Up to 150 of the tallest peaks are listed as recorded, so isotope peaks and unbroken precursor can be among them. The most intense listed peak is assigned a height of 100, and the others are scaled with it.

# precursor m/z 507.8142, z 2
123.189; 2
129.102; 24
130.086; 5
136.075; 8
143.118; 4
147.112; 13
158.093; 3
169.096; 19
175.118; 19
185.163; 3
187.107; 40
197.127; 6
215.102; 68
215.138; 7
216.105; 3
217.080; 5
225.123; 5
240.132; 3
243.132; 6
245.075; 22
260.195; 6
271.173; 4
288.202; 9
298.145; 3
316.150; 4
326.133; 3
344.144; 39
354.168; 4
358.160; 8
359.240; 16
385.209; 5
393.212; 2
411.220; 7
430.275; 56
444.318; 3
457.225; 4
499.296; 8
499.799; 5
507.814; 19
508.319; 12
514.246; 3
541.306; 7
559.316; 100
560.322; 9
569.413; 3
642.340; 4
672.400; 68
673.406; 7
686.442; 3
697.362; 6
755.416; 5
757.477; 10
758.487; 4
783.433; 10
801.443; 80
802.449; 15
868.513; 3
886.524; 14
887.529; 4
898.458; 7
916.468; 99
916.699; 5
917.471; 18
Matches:
1. KEALEALLK (0.90)
Modified residues: none | Share of listed intensity explained: 15% | Protein: Zygote defective protein 9 (zyg-9, G5EEM5) | Organism: Caenorhabditis elegans
Assignments:
147.112: y1
260.195: y2
444.318: y4
686.442: y6
757.477: y7
886.524: y8
642.340: b6
755.416: b7
868.513: b8
129.102: y1-H2O
130.086: y1-NH3
240.132: b2-H2O
499.296: parent-NH3²⁺
507.814: parent²⁺
499.799: parent-NH3²⁺+i
508.319: parent²⁺+i
758.487: y7+i
887.529: y8+i

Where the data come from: The sample derives from Caenorhabditis elegans. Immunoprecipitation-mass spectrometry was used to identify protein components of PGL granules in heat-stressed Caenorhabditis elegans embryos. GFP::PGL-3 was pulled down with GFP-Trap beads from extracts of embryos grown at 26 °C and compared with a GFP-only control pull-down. Conditions of this sample: material: embryos; treatment: heat stress (26 °C); extract: GFP-Trap immunoprecipitation. For digestion, trypsin was used. For these measurements the instrument was Orbitrap Exploris 480 and fragmentation was done by HCD.